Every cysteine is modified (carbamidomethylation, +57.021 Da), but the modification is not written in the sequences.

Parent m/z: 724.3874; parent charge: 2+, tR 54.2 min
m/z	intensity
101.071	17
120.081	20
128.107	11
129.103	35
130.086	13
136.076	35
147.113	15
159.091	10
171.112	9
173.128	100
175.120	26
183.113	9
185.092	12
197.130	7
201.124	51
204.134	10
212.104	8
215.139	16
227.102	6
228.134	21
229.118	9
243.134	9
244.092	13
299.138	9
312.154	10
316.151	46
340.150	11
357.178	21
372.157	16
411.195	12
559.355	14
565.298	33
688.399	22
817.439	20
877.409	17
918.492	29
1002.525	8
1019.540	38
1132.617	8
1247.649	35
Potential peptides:
1. TVDLTTEETVALR - 99%
Mods: none; Formula: C61H106N16O24; Matched intensity: 54%; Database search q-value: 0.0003; Source protein: Small ribosomal subunit protein uS13c (rps13, A0T0J8); Position in protein: 45-57; Protein's organism: Phaeodactylum tricornutum
Marked peaks: 173.128 = a_2, 201.124 = b_2, 316.151 = b_3, 1019.540 = y_9, 1247.649 = y_11, 918.492 = y_8, 175.120 = y_1, 688.399 = y_6, 817.439 = y_7, 215.139 = internal-LT, 559.355 = y_5, 183.113 = b_2-18, 171.112 = internal-VA, 229.118 = internal-DL, 1132.617 = y_10, 197.130 = internal-LT-18

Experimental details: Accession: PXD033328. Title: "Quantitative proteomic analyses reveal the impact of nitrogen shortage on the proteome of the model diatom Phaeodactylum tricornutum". Species sampled: Phaeodactylum tricornutum. The sample: strain: Pt1 CCMP2561; material: cells; time: 7 days. The protease here was trypsin. Precursors were fragmented using HCD; instrument: Q Exactive HF.